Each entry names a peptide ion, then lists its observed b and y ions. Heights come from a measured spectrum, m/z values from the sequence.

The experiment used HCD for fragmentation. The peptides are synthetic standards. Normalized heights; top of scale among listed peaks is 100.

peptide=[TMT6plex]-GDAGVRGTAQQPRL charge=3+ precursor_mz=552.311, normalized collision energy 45
132.1019 2 y1
287.1917 8 b1
288.2030 3 y2
385.2558 23 y3
393.2270 10 b6^2
402.2186 80 b2
421.7377 3 b7^2
472.2616 16 b8^2
473.2557 26 b3
507.7801 34 b9^2
513.3143 10 y4
513.7938 2 y9^2
530.2772 100 b4
571.8094 48 b10^2
627.3573 36 y12^2
629.3456 23 b5
635.8387 17 b11^2
641.3729 13 y5
684.3651 9 b12^2
712.4100 16 y6
813.4577 7 y7
842.4682 3 b7
870.4792 38 y8

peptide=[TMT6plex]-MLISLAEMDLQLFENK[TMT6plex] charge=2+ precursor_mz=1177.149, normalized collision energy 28
361.2107 31 b1
376.2757 33 y1
474.2948 48 b2
490.3187 38 y2
587.3788 79 b3
619.3613 20 y3
674.4108 29 b4
766.4297 32 y4
787.4949 38 b5
858.5320 27 b6
879.5137 39 y5
987.5746 37 b7
1007.5723 13 y6
1118.6151 13 b8
1120.6564 100 y7
1233.6421 25 b9
1235.6833 11 y8
1366.7238 12 y9
1495.7664 12 y10
1566.8035 12 y11

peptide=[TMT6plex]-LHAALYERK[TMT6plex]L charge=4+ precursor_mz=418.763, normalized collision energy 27
240.6602 71 b2^2
276.1788 34 b3^2
311.6974 21 b4^2
323.2341 5 y3^2
343.2543 25 b1
350.8885 2 y6^3
368.2394 4 b5^2
387.7554 5 y4^2
398.2466 2 y8^3
443.9329 5 y9^3
469.2870 41 y5^2
480.3132 40 b2
489.3598 3 y2
514.2924 1 b7^2
525.8291 72 y6^2
551.3503 3 b3
561.3477 100 y7^2
596.8662 62 y8^2
622.3874 4 b4

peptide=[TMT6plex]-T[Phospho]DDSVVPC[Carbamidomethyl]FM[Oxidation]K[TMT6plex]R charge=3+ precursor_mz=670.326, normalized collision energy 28
175.1190 11 y1
411.1842 32 b1
413.7440 3 y4^2
526.2112 40 b2
542.2857 57 y6^2
591.8199 13 y7^2
641.2381 48 b3
641.3541 14 y8^2
684.8701 100 y9^2
728.2701 4 b4
742.3835 50 y10^2
799.8970 35 y11^2
827.3386 7 b5
917.9297 5 b11^2
926.4070 25 b6
1083.5641 6 y6

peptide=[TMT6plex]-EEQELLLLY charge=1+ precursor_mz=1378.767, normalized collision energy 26
359.2128 2 b1
488.2554 4 b2
616.3140 4 b3
745.3566 16 b4
858.4406 35 b5
971.5247 74 b6
1084.6088 100 b7
1197.6929 74 b8

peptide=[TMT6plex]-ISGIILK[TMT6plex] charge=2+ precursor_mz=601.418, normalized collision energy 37
343.2543 64 b1
376.2757 70 y1
430.2863 27 b2
487.3078 36 b3
489.3598 64 y2
600.3918 75 b4
602.4438 53 y3
713.4759 64 b5
715.5280 12 y4
772.5494 27 y5
826.5599 32 b6
859.5814 100 y6

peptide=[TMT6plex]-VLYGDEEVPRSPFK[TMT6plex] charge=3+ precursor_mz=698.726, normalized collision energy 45
310.7021 2 y3^2
329.2386 100 b1
376.2757 64 y1
442.3227 54 b2
480.7950 6 y6^2
523.3442 14 y2
530.3292 5 y7^2
594.8505 3 y8^2
605.3860 15 b3
620.3969 33 y3
659.3718 4 y9^2
662.4075 8 b4
707.4290 19 y4
777.4344 28 b5
786.4170 6 b12^2
906.4770 13 b6
960.5828 2 y6
1035.5197 7 b7

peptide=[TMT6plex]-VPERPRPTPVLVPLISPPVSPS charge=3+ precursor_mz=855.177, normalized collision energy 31
203.1026 96 y2
290.1347 45 y3
329.2386 7 b1
356.2212 1 b4^2
486.2558 4 y5
555.3340 3 b3
583.3086 78 y6
670.3406 7 y7
679.9089 1 b10^2
736.4510 4 b11^2
785.9852 26 b12^2
834.5115 3 b13^2
891.0536 19 b14^2
947.5956 40 b15^2
991.1116 100 b16^2
993.5615 1 y10
1039.6381 1 b17^2
1088.1644 1 b18^2
1118.1466 3 y21^2
1137.6986 29 b19^2
1181.2146 37 b20^2

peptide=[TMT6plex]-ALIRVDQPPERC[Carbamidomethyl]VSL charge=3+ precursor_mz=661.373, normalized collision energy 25
219.1339 2 y2
342.2419 2 b4^2
449.2896 100 b6^2
479.2448 2 y8^2
513.3189 12 b7^2
634.3341 2 y5
674.8929 4 b10^2
957.4822 4 y8
1085.5408 14 y9

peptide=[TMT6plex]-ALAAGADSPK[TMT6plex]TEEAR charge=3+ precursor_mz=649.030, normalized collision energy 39
175.1190 72 y1
246.1561 54 y2
301.2073 100 b1
375.1987 21 y3
414.2914 66 b2
485.3285 69 b3
504.2412 7 y4
530.3034 11 y7^2
556.3656 35 b4
573.8195 43 y8^2
605.2889 11 y5
613.3871 46 b5
631.3329 3 y9^2
670.9006 3 b10^2
684.4242 13 b6
695.3622 4 y11^2
730.8807 4 y12^2
766.3993 6 y13^2
799.4511 45 b7
822.9413 4 y14^2
850.4670 4 b13^2
886.4832 15 b8
962.5468 4 y6
1059.5996 8 y7
1146.6316 14 y8
1261.6586 4 y9
1332.6957 3 y10
1389.7172 8 y11
1460.7543 7 y12
1531.7914 4 y13

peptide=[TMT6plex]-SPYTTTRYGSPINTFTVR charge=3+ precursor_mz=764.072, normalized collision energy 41
175.1190 100 y1
274.1874 16 y2
317.2022 82 b1
375.2350 12 y3
414.2550 4 b2
518.7849 13 b7^2
522.3035 10 y4
577.3184 35 b3
623.3511 13 y5
628.8273 6 b9^2
672.3433 38 b10^2
678.3660 25 b4
705.8781 7 y12^2
720.8697 5 b11^2
737.3940 28 y6
777.4117 23 b12^2
779.4137 12 b5
834.4332 21 b13^2
850.4781 11 y7
857.4496 8 y15^2
880.4614 7 b6
884.9570 13 b14^2
938.9813 5 y16^2
947.5309 39 y8
958.4912 9 b15^2
987.5076 19 y17^2
1034.5629 8 y9
1058.5493 7 b17^2
1091.5844 29 y10
1254.6477 19 y11

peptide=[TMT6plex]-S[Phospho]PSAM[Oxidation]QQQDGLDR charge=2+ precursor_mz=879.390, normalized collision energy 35
175.1190 50 y1
290.1459 4 y2
397.1686 77 b1
403.2299 1 y3
460.2514 100 y4
575.2784 6 y5
652.2905 4 b4
681.3093 2 y12^2
703.3369 6 y6
831.3955 6 y7
927.3845 1 b6
959.4541 6 y8
1106.4895 2 y9
1177.5266 1 y10
1361.6115 11 y12

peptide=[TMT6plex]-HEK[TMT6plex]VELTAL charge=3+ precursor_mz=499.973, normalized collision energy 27
132.1019 30 y1
203.1390 30 y2
304.1867 4 y3
367.2291 1 b1
417.2708 5 y4
427.2684 20 b3^2
476.8026 14 b4^2
541.3240 49 b5^2
597.8660 58 b6^2
648.3898 100 b7^2
683.9084 71 b8^2

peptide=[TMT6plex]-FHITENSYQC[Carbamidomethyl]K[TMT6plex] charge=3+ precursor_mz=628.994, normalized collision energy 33
257.6524 9 b2^2
332.6861 7 y3^2
364.7183 21 b4^2
376.2757 54 y1
377.2386 5 b1
429.2396 17 b5^2
486.2610 26 b6^2
514.2975 60 b2
529.7770 36 b7^2
536.3064 100 y2
627.3816 31 b3
664.3650 73 y3
728.4293 13 b4
827.4283 28 y4
857.4719 14 b5
914.4603 14 y5
971.5148 9 b6
1028.5033 8 y6